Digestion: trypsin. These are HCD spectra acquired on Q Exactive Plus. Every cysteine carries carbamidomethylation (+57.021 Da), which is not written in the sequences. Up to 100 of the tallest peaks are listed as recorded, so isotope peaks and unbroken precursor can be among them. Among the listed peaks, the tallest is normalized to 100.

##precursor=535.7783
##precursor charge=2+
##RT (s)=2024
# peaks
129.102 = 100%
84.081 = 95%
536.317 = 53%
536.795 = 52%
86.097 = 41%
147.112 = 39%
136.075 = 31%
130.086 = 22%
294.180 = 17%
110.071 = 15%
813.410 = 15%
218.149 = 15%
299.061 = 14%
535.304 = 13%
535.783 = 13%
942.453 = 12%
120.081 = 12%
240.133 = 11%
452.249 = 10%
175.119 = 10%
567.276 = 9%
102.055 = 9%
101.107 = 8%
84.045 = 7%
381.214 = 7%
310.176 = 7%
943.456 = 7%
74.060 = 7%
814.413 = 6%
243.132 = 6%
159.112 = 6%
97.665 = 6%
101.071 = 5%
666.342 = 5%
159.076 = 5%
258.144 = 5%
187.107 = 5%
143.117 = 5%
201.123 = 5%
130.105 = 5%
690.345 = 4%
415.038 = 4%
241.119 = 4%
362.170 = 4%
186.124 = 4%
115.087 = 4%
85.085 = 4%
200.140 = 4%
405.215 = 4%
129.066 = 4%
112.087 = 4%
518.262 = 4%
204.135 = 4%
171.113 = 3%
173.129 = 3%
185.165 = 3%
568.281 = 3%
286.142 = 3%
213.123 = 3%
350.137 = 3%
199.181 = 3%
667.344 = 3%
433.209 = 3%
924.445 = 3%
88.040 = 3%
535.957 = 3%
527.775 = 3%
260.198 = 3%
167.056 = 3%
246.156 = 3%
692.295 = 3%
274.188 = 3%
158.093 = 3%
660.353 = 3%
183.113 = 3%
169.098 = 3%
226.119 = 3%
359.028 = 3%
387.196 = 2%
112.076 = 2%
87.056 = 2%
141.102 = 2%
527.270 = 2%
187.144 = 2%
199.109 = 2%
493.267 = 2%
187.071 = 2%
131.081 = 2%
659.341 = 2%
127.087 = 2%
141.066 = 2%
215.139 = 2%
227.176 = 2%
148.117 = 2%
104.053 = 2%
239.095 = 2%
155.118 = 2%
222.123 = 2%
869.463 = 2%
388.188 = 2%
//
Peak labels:
y1 +K 147.112
y2 +A 218.149
y3 +Y 381.214
y4 +A 452.249
y5 +D 567.276
y6 +V 666.342
y7 +F 813.410
y8 +E 942.453
b2 +KE 258.144
b3 +F 405.215
b6 +VDA 690.345
b8 +YA 924.445
y1-H2O 129.102
y1-NH3 130.086
y2-H2O 200.140
y2-NH3 201.123
b2-H2O 240.133
b2-NH3 241.119
b3-NH3 388.188
a1 101.107
precursor-NH3++ 527.270
int(FVD) 362.170
int(FVDA) 433.209
imm E-H2O 84.045
imm K-NH3 84.081
imm D 88.040
imm E 102.055
imm F 120.081
imm Y 136.075
imm K-NH3 iso1 85.085
y1-H2O iso1 130.105
y1 iso1 148.117
precursor-NH3++ iso1 527.775
y5 iso1 568.281
y6 iso1 667.344
y7 iso1 814.413
y8 iso1 943.456
Plausible peptides:
* KEFVDAYAK: 0.99
Modified residues: none | Molecular formula: C50H75N11O15 | Calculated mass: 1069.5444 Da | Precursor error: -2.2 ppm | Bond coverage: 8 of 8 | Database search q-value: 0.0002 | Residues the ladder does not order: none